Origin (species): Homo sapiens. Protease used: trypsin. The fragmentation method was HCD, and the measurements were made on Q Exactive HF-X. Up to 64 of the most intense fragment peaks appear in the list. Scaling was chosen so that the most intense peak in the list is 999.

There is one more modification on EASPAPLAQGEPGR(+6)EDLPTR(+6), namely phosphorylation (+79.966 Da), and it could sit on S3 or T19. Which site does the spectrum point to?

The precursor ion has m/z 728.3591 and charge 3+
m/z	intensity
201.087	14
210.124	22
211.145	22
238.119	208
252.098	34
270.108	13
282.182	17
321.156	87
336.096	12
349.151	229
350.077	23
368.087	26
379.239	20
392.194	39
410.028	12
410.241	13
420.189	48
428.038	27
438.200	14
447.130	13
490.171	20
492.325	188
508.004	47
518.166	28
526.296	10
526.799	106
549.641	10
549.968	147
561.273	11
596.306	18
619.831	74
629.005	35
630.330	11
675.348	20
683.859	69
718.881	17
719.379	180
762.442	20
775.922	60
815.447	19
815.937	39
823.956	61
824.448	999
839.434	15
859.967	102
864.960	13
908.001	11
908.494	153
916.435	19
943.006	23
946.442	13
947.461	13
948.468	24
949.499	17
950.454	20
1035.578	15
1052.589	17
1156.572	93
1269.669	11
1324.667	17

With the modification on S3 there is a fit to y4 at 492.325, y15²⁺ at 824.448 and y17²⁺ at 908.494; with it on T19 there is not. The site of modification is S3; the peptide is EAS(ph)PAPLAQGEPGR(+6)EDLPTR(+6).

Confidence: 99%
What each peak is: 824.448 [y15²⁺]; 492.325 [y4]; 719.379 [y13²⁺]; 908.494 [y17²⁺]; 526.799 [y9²⁺]; 859.967 [y16²⁺]; 619.831 [y11²⁺]; 683.859 [y12²⁺]; 775.922 [y14²⁺]; 815.937 [y15-NH3²⁺]; 518.166 [b5-H2O]; 368.087 [b3]; 943.006 [y18-H3PO4²⁺]; 350.077 [b3-H2O]; 211.145 [PL internal]; 379.239 [y3]; 675.348 [b14-H3PO4²⁺]; 815.447 [y15-H2O²⁺]; 596.306 [PLAQGE internal]; 1052.589 [y9]; 282.182 [APL internal]; 201.087 [b2]; 438.200 [b5-H3PO4]; 447.130 [b4-H2O]; 270.108 [b3-H3PO4]; 410.241 [PLAQ internal]; 336.096 [AS(ph)P internal]; 561.273 [PGR(+6)ED internal]